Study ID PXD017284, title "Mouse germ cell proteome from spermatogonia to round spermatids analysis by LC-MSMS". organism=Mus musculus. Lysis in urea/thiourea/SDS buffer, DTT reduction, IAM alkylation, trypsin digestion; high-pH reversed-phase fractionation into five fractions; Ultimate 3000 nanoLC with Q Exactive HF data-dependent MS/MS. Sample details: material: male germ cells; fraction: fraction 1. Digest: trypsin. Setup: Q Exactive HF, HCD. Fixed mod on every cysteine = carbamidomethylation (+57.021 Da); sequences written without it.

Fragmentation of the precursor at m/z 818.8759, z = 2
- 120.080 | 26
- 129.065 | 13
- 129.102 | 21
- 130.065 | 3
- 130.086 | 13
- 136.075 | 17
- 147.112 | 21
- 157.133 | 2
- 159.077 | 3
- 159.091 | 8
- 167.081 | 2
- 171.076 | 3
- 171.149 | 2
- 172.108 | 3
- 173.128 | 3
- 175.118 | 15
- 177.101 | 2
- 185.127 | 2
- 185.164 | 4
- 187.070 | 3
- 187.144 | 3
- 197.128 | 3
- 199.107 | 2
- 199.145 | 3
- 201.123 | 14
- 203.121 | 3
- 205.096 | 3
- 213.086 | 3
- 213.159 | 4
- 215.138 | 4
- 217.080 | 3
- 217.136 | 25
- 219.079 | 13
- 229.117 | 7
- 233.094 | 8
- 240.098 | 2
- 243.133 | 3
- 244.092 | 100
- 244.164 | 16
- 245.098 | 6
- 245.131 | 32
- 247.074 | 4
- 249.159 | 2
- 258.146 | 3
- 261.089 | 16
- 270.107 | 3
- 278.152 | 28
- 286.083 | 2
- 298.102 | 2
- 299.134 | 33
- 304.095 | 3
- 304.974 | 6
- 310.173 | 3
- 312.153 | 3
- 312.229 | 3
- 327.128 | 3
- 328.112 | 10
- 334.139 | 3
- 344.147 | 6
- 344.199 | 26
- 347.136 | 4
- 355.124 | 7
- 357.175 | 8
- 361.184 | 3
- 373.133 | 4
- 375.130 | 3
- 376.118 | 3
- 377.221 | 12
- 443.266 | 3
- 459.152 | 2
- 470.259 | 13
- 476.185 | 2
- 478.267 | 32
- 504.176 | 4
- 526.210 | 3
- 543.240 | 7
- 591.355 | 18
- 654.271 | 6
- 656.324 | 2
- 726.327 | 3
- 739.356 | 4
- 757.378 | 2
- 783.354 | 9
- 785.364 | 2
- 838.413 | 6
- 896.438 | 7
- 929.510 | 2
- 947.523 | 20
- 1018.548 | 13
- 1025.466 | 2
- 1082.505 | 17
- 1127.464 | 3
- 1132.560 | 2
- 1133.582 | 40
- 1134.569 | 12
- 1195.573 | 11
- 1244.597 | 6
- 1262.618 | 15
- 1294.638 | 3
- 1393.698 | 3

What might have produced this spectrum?
AGDMEN[Deamidated]AENILTVMK
P(correct): 0.99

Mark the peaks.
129.065 b2; 129.102 y1-H2O; 130.086 y1-NH3; 147.112 y1; 244.092 b3; 278.152 y2; 304.095 internal-GDM; 347.136 a4; 357.175 internal-ENI; 375.130 b4; 376.118 internal-DME; 377.221 y3; 470.259 internal-ENIL; 478.267 y4; 504.176 b5; 591.355 y5; 783.354 y14++; 929.510 y8-H2O; 947.523 y8; 1018.548 y9; 1133.582 y10; 1244.597 y11-H2O; 1262.618 y11